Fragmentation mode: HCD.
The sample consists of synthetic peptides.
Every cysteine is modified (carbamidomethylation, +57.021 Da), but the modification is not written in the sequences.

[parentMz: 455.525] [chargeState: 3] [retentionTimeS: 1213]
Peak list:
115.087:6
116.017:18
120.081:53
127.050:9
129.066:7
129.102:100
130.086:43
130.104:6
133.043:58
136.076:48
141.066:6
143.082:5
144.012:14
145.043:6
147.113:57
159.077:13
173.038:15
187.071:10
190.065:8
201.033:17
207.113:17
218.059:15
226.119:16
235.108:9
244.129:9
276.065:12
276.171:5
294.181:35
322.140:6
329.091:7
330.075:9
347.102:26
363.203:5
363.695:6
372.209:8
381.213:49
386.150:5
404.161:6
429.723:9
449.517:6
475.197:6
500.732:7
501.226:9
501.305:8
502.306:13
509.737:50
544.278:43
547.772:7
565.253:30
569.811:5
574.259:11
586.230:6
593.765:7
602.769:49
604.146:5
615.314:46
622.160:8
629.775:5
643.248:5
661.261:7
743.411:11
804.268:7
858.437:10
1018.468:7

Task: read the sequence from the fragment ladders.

The precursor m/z of 455.525 at charge 3+ translates to a neutral mass of 1363.553 Da.

y series, read from the C-terminus, starting from water plus a proton (19.018):
y1 147.113: +128.095 = K
y2 294.181: +147.068 = F
y3 381.213: +87.032 = S
y4 544.278: +163.065 = Y
y5 615.314: +71.036 = A
y6 743.411: +128.097 = K
y7 858.437: +115.026 = D
y8 1018.468: +160.031 = C(+57.02)
MH+ exceeds the last y ion by 346.09, corresponding to a mass that would fit C(+57.02) + W

Series: b; read from: N-terminus; start: a proton (1.007):
b2 218.059: +217.052 = a mass that would fit C(+57.02) + G
b3 347.102: +129.043 = E
b5 622.160: +275.058 = a mass that would fit C(+57.02) + D

From these steps alone: [217.052]ECDKAYSFK.

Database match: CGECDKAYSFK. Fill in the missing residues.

217.052: C[Carbamidomethyl]G, 217.052 by calculation
The peptide's calculated mass is 1363.554 Da.

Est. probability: 0.99
What each peak is:
immonium F 120.08
y(1)-H2O+ 129.10
y(1)-NH3+ 130.09
y(1)-H2O+ isotope 130.10
a(1)+ 133.04
immonium Y 136.08
y(1)+ 147.11
internal-GE-CO 159.08
internal-GE 187.07
a(2)+ 190.07
internal-AY-CO 207.11
b(2)+ 218.06
internal-AY 235.11
internal-DK 244.13
internal-CD 276.07
y(2)-H2O+ 276.17
y(2)+ 294.18
internal-AYS 322.14
b(3)-H2O+ 329.09
b(3)+ 347.10
y(3)-H2O+ 363.20
y(6)-NH3++ 363.70
y(6)++ 372.21
y(3)+ 381.21
internal-CDK 404.16
y(7)++ 429.72
parent-H2O+++ 449.52
internal-CDKA 475.20
y(8)-H2O++ 500.73
y(8)-NH3++ 501.23
y(8)++ 509.74
y(4)+ 544.28
y(9)-H2O++ 565.25
y(9)++ 574.26
y(10)-H2O++ 593.77
y(10)++ 602.77
b(5)-H2O+ 604.15
y(5)+ 615.31
b(5)+ 622.16
y(6)+ 743.41
b(7)-NH3+ 804.27
y(7)+ 858.44
y(8)+ 1018.47